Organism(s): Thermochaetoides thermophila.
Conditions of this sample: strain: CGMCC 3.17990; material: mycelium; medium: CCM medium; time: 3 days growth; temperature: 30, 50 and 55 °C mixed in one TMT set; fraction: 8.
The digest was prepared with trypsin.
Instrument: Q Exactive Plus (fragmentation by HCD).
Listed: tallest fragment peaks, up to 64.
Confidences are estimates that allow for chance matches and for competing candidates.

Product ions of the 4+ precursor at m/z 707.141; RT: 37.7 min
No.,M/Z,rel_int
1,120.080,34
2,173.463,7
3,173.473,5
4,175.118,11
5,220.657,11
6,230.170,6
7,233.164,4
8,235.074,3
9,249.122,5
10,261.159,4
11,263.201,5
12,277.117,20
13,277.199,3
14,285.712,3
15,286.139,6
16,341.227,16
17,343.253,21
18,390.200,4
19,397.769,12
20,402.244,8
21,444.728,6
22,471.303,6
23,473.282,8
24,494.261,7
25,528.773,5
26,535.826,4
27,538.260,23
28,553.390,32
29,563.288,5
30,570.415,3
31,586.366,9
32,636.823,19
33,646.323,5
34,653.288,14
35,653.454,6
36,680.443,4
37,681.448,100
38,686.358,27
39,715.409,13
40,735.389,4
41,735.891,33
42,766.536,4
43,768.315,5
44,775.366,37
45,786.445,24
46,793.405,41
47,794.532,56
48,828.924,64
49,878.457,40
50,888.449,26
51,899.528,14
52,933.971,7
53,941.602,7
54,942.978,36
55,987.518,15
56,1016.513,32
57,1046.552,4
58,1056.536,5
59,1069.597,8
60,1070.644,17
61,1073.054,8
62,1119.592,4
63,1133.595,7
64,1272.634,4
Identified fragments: 120.080 [immonium F] | 175.118 [y1] | 230.170 [tag ion] | 233.164 [IF-28 internal] | 249.122 [FE-28 internal] | 261.159 [IF internal] | 277.117 [FE internal] | 286.139 [VAD internal] | 343.253 [b1] | 390.200 [IFE internal] | 538.260 [y4] | 553.390 [b3] | 563.288 [y7(2+)] | 636.823 [y8(2+)] | 653.288 [y5] | 653.454 [a4] | 681.448 [b4] | 686.358 [y9(2+)] | 735.389 [FK[TMT6plex]DD internal] | 735.891 [y10(2+)] | 766.536 [a5] | 768.315 [y6] | 793.405 [y11(2+)] | 794.532 [b5] | 828.924 [y12(2+)] | 878.457 [y13(2+)] | 933.971 [y14-18(2+)] | 941.602 [b6] | 942.978 [y14(2+)] | 1016.513 [y15(2+)] | 1070.644 [b7] | 1073.054 [y16(2+)] | 1272.634 [y8]
Rank 1: [TMT6plex]-LPLQIFEVADVVFK[TMT6plex]DDSFER
Reliability: 0.99
Not ruled out: none
Modified residues: a TMT 6/10/11-plex tag on the N-terminus and a TMT 6/10/11-plex tag on K14
Molecular formula: C126[13C]8H207N27[15N]2O37
Calculated monoisotopic mass: 2824.5417 Da
Share of listed intensity explained: 71%
Cleavages seen: 16 of 19
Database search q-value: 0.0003
Protein: phenylalanine--tRNA ligase (CTHT_0024970, G0S5P2)
Location: 463-482
Species: Chaetomium thermophilum
Measured neutral mass: 2824.535 Da
Order not fixed by the main ion series: P2-L3, S17-E19